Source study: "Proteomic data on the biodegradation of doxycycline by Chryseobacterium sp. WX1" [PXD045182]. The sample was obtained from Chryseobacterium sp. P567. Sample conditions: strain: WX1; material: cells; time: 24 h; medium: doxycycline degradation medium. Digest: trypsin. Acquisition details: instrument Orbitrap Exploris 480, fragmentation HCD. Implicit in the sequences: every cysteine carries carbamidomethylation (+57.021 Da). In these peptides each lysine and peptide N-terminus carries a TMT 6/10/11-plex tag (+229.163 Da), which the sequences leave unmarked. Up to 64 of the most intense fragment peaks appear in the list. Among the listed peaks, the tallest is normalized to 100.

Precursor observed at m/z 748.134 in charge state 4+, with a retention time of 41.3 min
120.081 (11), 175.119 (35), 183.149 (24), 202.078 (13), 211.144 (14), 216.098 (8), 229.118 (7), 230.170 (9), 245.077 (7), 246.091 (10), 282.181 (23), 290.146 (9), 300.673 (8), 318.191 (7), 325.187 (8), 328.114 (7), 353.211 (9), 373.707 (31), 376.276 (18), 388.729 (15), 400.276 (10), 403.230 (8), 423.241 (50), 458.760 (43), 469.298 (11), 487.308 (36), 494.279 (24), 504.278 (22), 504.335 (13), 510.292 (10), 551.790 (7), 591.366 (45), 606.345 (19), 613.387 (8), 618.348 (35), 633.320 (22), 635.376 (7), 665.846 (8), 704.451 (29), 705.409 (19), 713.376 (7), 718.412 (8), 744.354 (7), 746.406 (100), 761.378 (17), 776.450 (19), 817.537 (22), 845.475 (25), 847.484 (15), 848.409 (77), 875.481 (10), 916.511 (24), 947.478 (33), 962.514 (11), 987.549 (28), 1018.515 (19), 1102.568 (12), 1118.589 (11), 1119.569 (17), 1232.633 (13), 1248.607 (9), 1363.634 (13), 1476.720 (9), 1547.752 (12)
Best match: AVSMQVAAMNPIALDETAVSQETIDR
Reliability: near certain
Runners-up: none found
PTMs: only the fixed ones | Formula: C123[13C]4H214N33[15N]O44S2 | Monoisotopic mass: 2988.5099 Da | Matched intensity: 60% | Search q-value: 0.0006 | Protein: Elongation factor Ts (tsf, A0A411DHV7) | Measured neutral mass: 2988.507 Da | Order not shown by the fragments: A1-V2, P11-I12
Assignments:
* 175.119 = y1
* 290.146 = y2
* 403.230 = y3
* 504.278 = y4
* 633.320 = y5
* 761.378 = y6
* 848.409 = y7
* 947.478 = y8
* 1018.515 = y9
* 1119.569 = y10
* 1248.607 = y11
* 1363.634 = y12
* 1476.720 = y13
* 1547.752 = y14
* 400.276 = b2
* 487.308 = b3
* 618.348 = b4
* 746.406 = b5
* 845.475 = b6
* 916.511 = b7
* 987.549 = b8
* 1118.589 = b9
* 1232.633 = b10
* 744.354 = y6-17
* 469.298 = b3-18
* 718.412 = a5
* 183.149 = internal-PI-28
* 211.144 = internal-PI
* 216.098 = internal-SQ
* 229.118 = internal-LD
* 245.077 = internal-DE
* 246.091 = internal-MN
* 282.181 = internal-PIA
* 325.187 = internal-NPI
* 510.292 = internal-PIALD
* 230.170 = cleaved tag